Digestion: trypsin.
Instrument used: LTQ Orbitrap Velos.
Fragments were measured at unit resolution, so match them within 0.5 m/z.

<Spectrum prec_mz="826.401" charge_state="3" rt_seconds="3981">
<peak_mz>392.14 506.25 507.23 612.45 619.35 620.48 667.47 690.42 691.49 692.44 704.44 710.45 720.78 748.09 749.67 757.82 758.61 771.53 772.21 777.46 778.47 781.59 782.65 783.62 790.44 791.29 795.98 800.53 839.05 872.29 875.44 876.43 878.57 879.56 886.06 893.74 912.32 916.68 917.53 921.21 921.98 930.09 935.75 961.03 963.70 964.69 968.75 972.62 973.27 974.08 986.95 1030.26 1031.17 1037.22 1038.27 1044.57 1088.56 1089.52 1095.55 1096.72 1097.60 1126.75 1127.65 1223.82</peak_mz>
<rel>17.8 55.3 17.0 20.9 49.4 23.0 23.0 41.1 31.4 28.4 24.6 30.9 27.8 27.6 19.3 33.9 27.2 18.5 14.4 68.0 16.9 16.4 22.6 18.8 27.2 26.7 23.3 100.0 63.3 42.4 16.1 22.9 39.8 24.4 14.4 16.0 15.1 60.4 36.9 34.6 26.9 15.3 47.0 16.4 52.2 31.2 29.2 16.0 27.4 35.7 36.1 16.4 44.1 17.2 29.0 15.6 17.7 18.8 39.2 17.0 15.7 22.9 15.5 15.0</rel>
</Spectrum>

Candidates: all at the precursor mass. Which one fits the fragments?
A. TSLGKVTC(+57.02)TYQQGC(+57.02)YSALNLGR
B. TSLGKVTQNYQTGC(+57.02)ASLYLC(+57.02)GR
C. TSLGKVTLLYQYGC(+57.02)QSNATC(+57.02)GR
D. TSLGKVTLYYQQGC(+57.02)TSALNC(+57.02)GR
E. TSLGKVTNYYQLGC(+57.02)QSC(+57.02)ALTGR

(D)
In terms of matched b and y ions, the counts are 5 for A, 4 for B, 6 for C, 20 for D and 5 for E.

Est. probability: 99%
Labelled peaks: 800.53 [b8 or b14 2+], 777.46 [y7], 506.25 [y4], 963.70 [b9], 619.35 [y5], 690.42 [y6], 878.57 [y8], 1095.55 [y10], 921.21 [b17-H2O 2+], 757.82 [y13 2+], 964.69 [b9 isotope], 879.56 [y8 isotope], 667.47 [y12-H2O 2+], 620.48 [y5 isotope], 1126.75 [b10], 612.45 [y11 2+], 1088.56 [y19 2+], 507.23 [y4 isotope], 1096.72 [y10 isotope], 778.47 [y7 isotope], 1127.65 [b10 isotope], 930.09 [b17 2+]